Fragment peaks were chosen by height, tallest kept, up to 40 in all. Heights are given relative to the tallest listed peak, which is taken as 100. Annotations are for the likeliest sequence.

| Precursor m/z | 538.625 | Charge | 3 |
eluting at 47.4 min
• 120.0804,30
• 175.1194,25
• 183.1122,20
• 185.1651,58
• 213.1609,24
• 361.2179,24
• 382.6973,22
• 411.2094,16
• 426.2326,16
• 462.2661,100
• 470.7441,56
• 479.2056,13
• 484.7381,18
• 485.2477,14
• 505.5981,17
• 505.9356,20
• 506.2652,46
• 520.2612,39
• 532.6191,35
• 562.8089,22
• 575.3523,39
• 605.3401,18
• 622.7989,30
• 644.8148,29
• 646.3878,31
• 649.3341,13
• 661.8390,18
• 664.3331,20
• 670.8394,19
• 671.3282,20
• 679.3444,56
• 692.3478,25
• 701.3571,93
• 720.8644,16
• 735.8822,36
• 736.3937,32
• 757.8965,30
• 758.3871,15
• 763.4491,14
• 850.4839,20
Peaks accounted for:
  462.2661 y4
  701.3571 y13 2+
  185.1651 a2
  575.3523 y5
  532.6191 p-H2O 3+
  646.3878 y6
  120.0804 immonium F
  757.8965 y14 2+
  644.8148 y12 2+
  692.3478 y13-H2O 2+
  175.1194 y1
  213.1609 b2
  361.2179 y3
  850.4839 y8
  505.9356 y14 3+ 13C
  505.5981 y14 3+
Call: VLLSALEGFAITSVR + a calcium ion in place of two protons (+37.947 Da) (site open) (highly likely, 90%)
Species: Cellulophaga lytica

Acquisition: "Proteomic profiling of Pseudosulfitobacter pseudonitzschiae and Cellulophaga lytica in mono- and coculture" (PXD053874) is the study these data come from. Species listed for the study: Cellulophaga lytica and Pseudosulfitobacter pseudonitzschiae. Experimental condition: material: cells from agar colonies; medium: RMAR agar (1.2% agar). Proteins were digested with trypsin. Recorded with HCD fragmentation (instrument: Orbitrap Exploris 480).